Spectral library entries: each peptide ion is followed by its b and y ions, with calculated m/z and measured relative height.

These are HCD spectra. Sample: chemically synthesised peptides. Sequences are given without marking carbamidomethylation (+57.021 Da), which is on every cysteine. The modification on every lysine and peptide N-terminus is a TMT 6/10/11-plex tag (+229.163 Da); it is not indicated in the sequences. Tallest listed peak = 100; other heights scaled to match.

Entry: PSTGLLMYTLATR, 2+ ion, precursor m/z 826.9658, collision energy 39
mz 175.119 abund 100 y1
mz 276.167 abund 11 y2
mz 347.204 abund 10 y3
mz 414.255 abund 19 b2
mz 460.288 abund 13 y4
mz 515.303 abund 11 b3
mz 561.336 abund 10 y5
mz 572.324 abund 39 b4
mz 685.408 abund 75 b5
mz 724.399 abund 8 y6
mz 798.492 abund 85 b6
mz 855.439 abund 8 y7
mz 929.533 abund 47 b7
mz 968.523 abund 11 y8
mz 1092.596 abund 12 b8
mz 1138.629 abund 14 y10
mz 1193.644 abund 12 b9
mz 1239.677 abund 10 y11
mz 1326.709 abund 9 y12
mz 1478.813 abund 21 b12

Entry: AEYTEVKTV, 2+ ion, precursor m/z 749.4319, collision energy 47
mz 301.207 abund 58 b1
mz 430.250 abund 100 b2
mz 576.392 abund 25 y3
mz 593.313 abund 42 b3
mz 675.460 abund 8 y4
mz 694.361 abund 35 b4
mz 804.503 abund 6 y5
mz 823.404 abund 54 b5
mz 905.551 abund 4 y6
mz 922.472 abund 12 b6

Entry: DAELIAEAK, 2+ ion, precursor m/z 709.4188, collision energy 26
mz 345.197 abund 42 b1
mz 376.276 abund 32 y1
mz 416.234 abund 20 b2
mz 447.313 abund 67 y2
mz 545.277 abund 60 b3
mz 576.355 abund 34 y3
mz 647.393 abund 100 y4
mz 658.361 abund 74 b4
mz 760.477 abund 59 y5
mz 771.445 abund 77 b5
mz 842.482 abund 41 b6
mz 873.561 abund 39 y6
mz 971.525 abund 53 b7
mz 1002.603 abund 23 y7
mz 1042.562 abund 24 b8
mz 1073.640 abund 32 y8

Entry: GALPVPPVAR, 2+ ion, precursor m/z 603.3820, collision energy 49
mz 175.119 abund 48 y1
mz 246.156 abund 7 y2
mz 270.169 abund 2 y5^2
mz 287.192 abund 38 b1
mz 345.224 abund 1 y3
mz 358.229 abund 78 b2
mz 368.229 abund 3 y7^2
mz 442.277 abund 7 y4
mz 471.313 abund 100 b3
mz 539.330 abund 30 y5
mz 568.366 abund 12 b4
mz 638.398 abund 2 y6
mz 667.434 abund 26 b5
mz 735.451 abund 13 y7
mz 848.535 abund 2 y8
mz 919.572 abund 1 y9

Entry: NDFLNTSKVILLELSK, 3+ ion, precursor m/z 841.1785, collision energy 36
mz 344.213 abund 9 b1
mz 376.276 abund 18 y1
mz 459.240 abund 41 b2
mz 463.308 abund 33 y2
mz 576.392 abund 36 y3
mz 606.308 abund 14 b3
mz 689.890 abund 58 b8^2
mz 705.434 abund 47 y4
mz 719.393 abund 13 b4
mz 739.424 abund 87 b9^2
mz 751.010 abund 7 y9^2
mz 794.526 abund 12 y10^2
mz 795.966 abund 100 b10^2
mz 818.518 abund 52 y5
mz 833.435 abund 15 b5
mz 845.050 abund 12 y11^2
mz 852.508 abund 90 b11^2
mz 902.071 abund 15 y12^2
mz 909.050 abund 49 b12^2
mz 931.603 abund 58 y6
mz 934.483 abund 10 b6
mz 958.613 abund 9 y13^2
mz 973.572 abund 60 b13^2
mz 1021.515 abund 5 b7
mz 1030.114 abund 18 b14^2
mz 1032.148 abund 36 y14^2
mz 1044.687 abund 38 y7
mz 1073.630 abund 8 b15^2
mz 1089.661 abund 10 y15^2
mz 1143.755 abund 17 y8
mz 1378.773 abund 4 b8
mz 1477.842 abund 3 b9
mz 1590.926 abund 3 b10

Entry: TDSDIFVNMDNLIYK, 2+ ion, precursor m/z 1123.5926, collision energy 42
mz 331.218 abund 9 b1
mz 376.276 abund 23 y1
mz 446.245 abund 28 b2
mz 533.277 abund 6 b3
mz 539.339 abund 32 y2
mz 648.304 abund 100 b4
mz 652.423 abund 11 y3
mz 761.388 abund 31 b5
mz 765.507 abund 3 y4
mz 879.550 abund 4 y5
mz 908.456 abund 28 b6
mz 994.577 abund 1 y6
mz 1007.525 abund 9 b7
mz 1121.568 abund 4 b8
mz 1239.661 abund 1 y8
mz 1252.608 abund 1 b9
mz 1367.635 abund 2 b10
mz 1481.678 abund 2 b11